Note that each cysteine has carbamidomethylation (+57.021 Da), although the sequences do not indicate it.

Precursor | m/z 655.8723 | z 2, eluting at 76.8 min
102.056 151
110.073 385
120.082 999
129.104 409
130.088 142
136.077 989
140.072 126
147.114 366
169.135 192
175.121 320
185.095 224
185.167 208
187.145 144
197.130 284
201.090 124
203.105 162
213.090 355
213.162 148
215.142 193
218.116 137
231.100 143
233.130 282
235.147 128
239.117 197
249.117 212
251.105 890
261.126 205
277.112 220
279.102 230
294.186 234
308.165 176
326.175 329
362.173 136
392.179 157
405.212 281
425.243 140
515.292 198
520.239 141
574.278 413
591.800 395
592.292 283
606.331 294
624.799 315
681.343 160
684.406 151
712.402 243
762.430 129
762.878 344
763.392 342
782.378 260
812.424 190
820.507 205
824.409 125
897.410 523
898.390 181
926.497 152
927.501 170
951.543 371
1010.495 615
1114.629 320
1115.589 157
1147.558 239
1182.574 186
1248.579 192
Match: VPYMANVYLIK - more likely than not, 80%
Peak identities: 147.114 is y1, 820.507 is y7, 951.543 is y8, 606.331 is y10++, 197.130 is b2, 129.104 is y1-H2O, 130.088 is y1-NH3, 169.135 is a2, 136.077 is imm. Y

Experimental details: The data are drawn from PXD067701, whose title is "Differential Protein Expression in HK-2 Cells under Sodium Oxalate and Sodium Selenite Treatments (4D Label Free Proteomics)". The sample analysed here came from Homo sapiens. Recorded for this sample: strain: HK-2; material: cells; treatment: sodium oxalate. Peptides were generated by digestion with trypsin. The fragmentation method was HCD, and the measurements were made on Q Exactive.